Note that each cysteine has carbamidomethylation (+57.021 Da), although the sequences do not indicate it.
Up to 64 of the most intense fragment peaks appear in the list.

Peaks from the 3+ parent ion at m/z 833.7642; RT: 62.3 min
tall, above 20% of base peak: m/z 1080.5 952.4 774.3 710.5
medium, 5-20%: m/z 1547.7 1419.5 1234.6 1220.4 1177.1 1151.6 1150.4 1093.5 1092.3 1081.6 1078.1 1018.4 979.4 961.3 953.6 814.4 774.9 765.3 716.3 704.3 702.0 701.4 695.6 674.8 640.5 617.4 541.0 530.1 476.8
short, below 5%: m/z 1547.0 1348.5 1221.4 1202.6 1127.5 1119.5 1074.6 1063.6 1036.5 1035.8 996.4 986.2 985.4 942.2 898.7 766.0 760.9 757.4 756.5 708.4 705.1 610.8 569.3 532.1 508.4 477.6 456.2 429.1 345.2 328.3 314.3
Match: SILDTSSQFLQQAQPFEAYVVK [almost certain, 99%]
Modified residues: none; Formula: C114H175N27O36; Theoretical neutral mass: 2498.2693 Da; Measured neutral mass: 2498.271 Da; Residues whose order the peaks leave open: S1-I2, L3-D4, S6-F9, P15-F16, E17-A18
Fragment annotation: 952.4 -> y8; 710.5 -> b13 2+; 1080.5 -> y9; 774.3 -> b14 2+; 476.8 -> y8 2+; 953.6 -> y8 isotope; 1547.7 -> b14; 704.3 -> b7 or y12 2+; 1092.3 -> b10; 1150.4 -> y20 2+; 674.8 -> b12 2+; 1220.4 -> b11; 1177.1 -> b21 2+; 530.1 -> b5; 765.3 -> b14-H2O 2+; 1081.6 -> y9 isotope; 979.4 -> b9; 1419.5 -> b13; 701.4 -> b13-H2O 2+; 640.5 -> y11 2+; 1078.1 -> b19 2+; 1348.5 -> b12; 760.9 -> y13 2+; 985.4 -> y17 2+; 1127.5 -> b20 2+; 708.4 -> y6; 996.4 -> b18 2+; 1035.8 -> y18 2+; 610.8 -> b11 2+; 1202.6 -> b11-H2O; 345.2 -> y3; 429.1 -> b4; 1221.4 -> b11 isotope

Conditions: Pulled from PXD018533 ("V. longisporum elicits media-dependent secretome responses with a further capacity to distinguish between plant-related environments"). Species: Verticillium longisporum. The sample: strain: Vl43; material: culture supernatant (exoproteome); medium: simulated xylem medium; time: 4 days in test medium after 4 days pre-culture. Enzyme used for proteolysis: trypsin. Which instrument and fragmentation? LTQ Orbitrap Velos and CID. Fragment masses are of low resolution, good to about 0.5 m/z.